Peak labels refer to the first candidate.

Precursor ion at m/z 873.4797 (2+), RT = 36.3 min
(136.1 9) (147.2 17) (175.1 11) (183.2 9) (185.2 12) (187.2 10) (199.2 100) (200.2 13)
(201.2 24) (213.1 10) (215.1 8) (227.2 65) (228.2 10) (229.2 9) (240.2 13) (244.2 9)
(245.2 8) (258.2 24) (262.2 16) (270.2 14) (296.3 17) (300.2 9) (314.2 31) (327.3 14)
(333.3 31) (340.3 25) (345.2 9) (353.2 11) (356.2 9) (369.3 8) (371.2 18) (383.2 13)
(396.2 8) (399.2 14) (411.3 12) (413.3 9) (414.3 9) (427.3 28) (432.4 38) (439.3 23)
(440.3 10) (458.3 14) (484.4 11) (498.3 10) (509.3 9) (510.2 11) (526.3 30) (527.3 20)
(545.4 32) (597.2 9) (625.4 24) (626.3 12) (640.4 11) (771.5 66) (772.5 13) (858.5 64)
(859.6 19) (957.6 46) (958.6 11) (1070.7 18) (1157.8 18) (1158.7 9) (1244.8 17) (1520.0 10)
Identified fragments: y(1) = 147.2; a(2) = 199.2; b(2) = 227.2; y(2)-H2O = 244.2; y(2) = 262.2; b(3)-H2O = 296.3; b(3) = 314.2; y(3) = 333.3; b(4)-H2O = 383.2; y(4) = 432.4; b(5)-H2O = 484.4; y(5) = 545.4; y(7) = 771.5; y(7) M+1 = 772.5; y(8) = 858.5; y(8) M+1 = 859.6; y(9) = 957.6; y(9) M+1 = 958.6; y(10) = 1070.7; y(11) = 1157.8; y(11) M+1 = 1158.7; y(12) = 1244.8; y(15) = 1520.0
ID: LISSTSSLVSPELVADK (high, 99%)
Modified residues: none
Precursor error: -0.6 ppm
Matched intensity: 55%
Bonds covered: 13 of 16
Protein: 3-dehydrosphinganine reductase (408892, A0A7M7R342)
Location: 241-257
Precursor neutral mass: 1744.945 Da
Order not shown by the fragments: S4-T5, P11-E12

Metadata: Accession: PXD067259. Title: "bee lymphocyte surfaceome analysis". Organism(s): Apis mellifera. Sample details: material: hemocytes; extract: cell-surface tryptic shaving peptides. Digestion was done with trypsin. The measurements used Orbitrap Exploris 240 as the mass spectrometer and HCD for fragmentation. MS2 resolution: low (0.5 m/z tolerance).